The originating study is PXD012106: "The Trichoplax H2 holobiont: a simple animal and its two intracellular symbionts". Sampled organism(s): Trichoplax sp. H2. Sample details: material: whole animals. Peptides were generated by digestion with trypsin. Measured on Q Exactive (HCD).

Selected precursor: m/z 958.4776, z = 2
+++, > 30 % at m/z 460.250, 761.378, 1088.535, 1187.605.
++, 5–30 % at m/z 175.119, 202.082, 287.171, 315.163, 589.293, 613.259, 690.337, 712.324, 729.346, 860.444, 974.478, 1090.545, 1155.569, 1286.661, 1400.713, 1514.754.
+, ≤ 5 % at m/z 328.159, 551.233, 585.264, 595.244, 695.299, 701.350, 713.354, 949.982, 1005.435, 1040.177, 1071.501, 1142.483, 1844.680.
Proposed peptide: SGGLSNNVVNNVATEPTSR 0.99
Modified residues: none
Precursor error: +0.6 ppm
Bonds covered: 14 of 18
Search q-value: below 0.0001
From protein: Sec16 Sec23-binding domain-containing protein (TRIADDRAFT_64202, B3S631)
Precursor neutral mass: 1914.941 Da
Residues the ladder does not order: S1-G3, P16-S18
Peak annotations: y(4) at 460.250 | y(11) at 1187.605 | y(7) at 761.378 | y(10) at 1088.535 | y(6) at 690.337 | y(8) at 860.444 | y(5) at 589.293 | b(8) at 729.346 | y(9) at 974.478 | y(12) at 1286.661 | b(7)-NH3 at 613.259 | y(13) at 1400.713 | y(14) at 1514.754 | y(1) at 175.119 | b(8)-NH3 at 712.324 | b(3) at 202.082 | b(4) at 315.163 | a(4) at 287.171 | b(12) at 1155.569 | internal NNV at 328.159 | y(10)-NH3 at 1071.501